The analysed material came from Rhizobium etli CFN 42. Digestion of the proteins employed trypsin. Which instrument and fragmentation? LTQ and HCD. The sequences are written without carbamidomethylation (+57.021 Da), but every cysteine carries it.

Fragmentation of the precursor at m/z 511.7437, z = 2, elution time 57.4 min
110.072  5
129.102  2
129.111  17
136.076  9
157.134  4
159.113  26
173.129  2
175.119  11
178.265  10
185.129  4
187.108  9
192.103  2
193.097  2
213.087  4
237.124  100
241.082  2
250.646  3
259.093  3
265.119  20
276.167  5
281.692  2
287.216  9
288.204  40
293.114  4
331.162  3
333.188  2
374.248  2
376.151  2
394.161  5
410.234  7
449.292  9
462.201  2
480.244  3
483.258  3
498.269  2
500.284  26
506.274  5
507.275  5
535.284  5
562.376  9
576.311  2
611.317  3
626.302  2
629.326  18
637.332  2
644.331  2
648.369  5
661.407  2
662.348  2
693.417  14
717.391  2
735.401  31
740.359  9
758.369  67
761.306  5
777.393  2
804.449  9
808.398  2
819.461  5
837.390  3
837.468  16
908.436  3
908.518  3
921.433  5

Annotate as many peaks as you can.
y1 = 175.12; y2 = 288.20; y4 = 500.28; y4^2 = 250.65; y5 = 629.33; y6 = 758.37; y7 = 921.43; b2 = 265.12; b3 = 394.16; y4-17 = 483.26; y5-18 = 611.32; y6-18 = 740.36; b3-18 = 376.15; a2 = 237.12; internal-PD = 213.09; internal-EE-18 = 241.08; internal-EE = 259.09; internal-YE = 293.11; Y immonium = 136.08

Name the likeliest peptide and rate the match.
TYEEPDLR 99%

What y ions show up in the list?
y1, y2, y4, y5, y6 and y7.